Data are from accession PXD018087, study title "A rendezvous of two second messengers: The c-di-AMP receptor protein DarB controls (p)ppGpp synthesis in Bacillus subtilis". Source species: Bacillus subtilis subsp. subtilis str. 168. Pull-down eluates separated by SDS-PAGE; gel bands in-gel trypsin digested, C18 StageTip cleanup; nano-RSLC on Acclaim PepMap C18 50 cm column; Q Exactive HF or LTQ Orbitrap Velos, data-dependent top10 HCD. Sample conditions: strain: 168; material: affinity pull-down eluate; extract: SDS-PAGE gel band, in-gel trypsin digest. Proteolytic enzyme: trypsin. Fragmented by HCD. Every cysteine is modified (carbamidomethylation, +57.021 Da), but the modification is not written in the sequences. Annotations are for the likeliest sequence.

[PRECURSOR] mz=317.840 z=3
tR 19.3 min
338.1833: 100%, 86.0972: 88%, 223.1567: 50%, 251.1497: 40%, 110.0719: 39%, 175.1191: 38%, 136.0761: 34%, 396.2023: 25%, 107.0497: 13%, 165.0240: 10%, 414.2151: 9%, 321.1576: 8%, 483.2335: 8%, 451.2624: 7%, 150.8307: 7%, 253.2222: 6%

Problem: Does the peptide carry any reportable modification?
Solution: Modifications to report: none.

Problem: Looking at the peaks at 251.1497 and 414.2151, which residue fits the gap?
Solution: Observed 163.0654, residue mass 163.0633, matched to tyrosine (Y).

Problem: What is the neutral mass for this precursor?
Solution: 950.498 Da, found by subtracting 1.00728 from the m/z and multiplying the difference by 3.

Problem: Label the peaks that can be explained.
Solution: y(1) +R = 175.12; y(2) +Y = 338.18; y(3) +I = 451.26; b(2) +HI = 251.15; b(3) +Y = 414.22; y(2)-NH3 = 321.16; b(3)-H2O = 396.20; b(4)-H2O = 483.23; a(2) = 223.16; immonium L/I = 86.10; immonium H = 110.07; immonium Y = 136.08

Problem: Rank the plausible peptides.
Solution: HIYSIYR
Est. probability: 99%

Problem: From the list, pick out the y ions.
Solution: y1, y2 and y3.

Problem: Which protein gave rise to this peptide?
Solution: GTP pyrophosphokinase (relA, O54408), residues 244 to 250.

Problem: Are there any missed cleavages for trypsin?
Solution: It has none.